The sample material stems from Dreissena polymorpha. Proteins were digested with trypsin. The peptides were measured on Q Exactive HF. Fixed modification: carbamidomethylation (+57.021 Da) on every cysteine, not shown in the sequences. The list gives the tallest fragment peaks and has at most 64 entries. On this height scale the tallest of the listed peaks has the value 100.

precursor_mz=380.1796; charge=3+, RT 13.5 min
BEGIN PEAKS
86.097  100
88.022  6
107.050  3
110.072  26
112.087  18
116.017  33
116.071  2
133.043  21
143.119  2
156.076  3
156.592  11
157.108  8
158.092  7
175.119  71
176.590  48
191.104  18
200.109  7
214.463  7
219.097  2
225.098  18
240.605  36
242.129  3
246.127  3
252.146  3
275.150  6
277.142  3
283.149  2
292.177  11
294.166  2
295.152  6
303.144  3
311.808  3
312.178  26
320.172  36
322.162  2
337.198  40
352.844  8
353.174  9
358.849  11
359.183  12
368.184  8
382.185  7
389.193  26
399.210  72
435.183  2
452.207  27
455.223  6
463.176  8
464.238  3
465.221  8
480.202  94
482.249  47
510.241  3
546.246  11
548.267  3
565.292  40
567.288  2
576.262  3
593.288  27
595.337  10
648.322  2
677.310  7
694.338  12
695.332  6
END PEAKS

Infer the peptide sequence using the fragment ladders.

Taking the precursor at m/z 380.1796 with its charge of 3+, we get a neutral mass of 1137.517 Da.

y ladder as read from the C-terminus, with water plus a proton (19.018) as the base:
y1 175.119: +156.101 = R
y2 312.178: +137.059 = H
y3 399.210: +87.032 = S
y4 546.246: +147.036 = M(+15.99)
Between the last y ion and the whole peptide (MH+): 592.28 = a gap that this step does not resolve

b-ion ladder, read starting at the N-terminus, from a single proton (1.007):
b2 320.172: +319.165 = possibly R + Y (order not shown)
b3 480.202: +160.030 = C(+57.02)
b4 593.288: +113.086 = L/I

That gives [319.165]CLM[Oxidation]SHR; these steps do not settle the rest. Leu and Ile weigh the same, so both are written L.

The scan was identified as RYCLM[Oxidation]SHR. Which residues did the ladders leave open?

RY accounts for the 319.165 gap (calc. 319.164).
Calculated mass 1137.517 Da; observed 1137.517 Da.

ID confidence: 0.99
Ion assignments:
ion	m/z
L/I immonium	86.097
H immonium	110.072
R-NH3 immonium	112.087
C(cam) immonium	133.043
y2++	156.592
y1-H2O	157.108
y1-NH3	158.092
y1	175.119
y3-H2O++	191.104
y3++	200.109
int. SH	225.098
b3++	240.605
a2	292.177
y2-H2O	294.166
y2-NH3	295.152
b2-NH3	303.144
y2	312.178
b2	320.172
precursor-CH4SO+++	358.849
precursor-CH4SO+++ isotope	359.183
y3-NH3	382.185
y3	399.210
a3	452.207
b3-NH3	463.176
b3	480.202
y4-CH4SO	482.249
y4	546.246
a4	565.292
b4-NH3	576.262
b4	593.288